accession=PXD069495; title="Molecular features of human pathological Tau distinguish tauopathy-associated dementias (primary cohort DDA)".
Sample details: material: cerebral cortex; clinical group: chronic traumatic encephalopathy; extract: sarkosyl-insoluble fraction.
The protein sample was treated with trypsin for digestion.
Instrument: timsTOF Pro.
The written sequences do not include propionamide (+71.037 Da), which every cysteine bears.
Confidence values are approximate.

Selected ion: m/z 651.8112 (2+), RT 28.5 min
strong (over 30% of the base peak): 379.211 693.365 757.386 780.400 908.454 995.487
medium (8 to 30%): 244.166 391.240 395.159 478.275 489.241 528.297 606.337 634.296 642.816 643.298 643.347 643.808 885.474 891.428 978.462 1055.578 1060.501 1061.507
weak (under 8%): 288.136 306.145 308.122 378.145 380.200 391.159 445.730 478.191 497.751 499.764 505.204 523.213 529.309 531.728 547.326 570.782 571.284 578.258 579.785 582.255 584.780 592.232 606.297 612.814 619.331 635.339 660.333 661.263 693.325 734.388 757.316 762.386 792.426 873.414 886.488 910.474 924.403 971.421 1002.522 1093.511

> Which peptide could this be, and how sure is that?
SGYSQSSQVFGR [0.99]

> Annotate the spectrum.
308.122 b3; 379.211 y3; 395.159 b4; 445.730 y8-H2O++; 478.275 y4; 489.241 y9-H2O++; 505.204 b5-H2O; 523.213 b5; 570.782 y10-H2O++; 571.284 y10-H2O++ 13C; 579.785 y10++; 592.232 b6-H2O; 606.337 y5; 643.298 p-NH3++; 693.365 y6; 762.386 y7-H2O; 780.400 y7; 891.428 y8-NH3; 908.454 y8; 924.403 b9; 978.462 y9-NH3; 995.487 y9

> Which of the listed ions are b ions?
b3, b4, b5 and b9.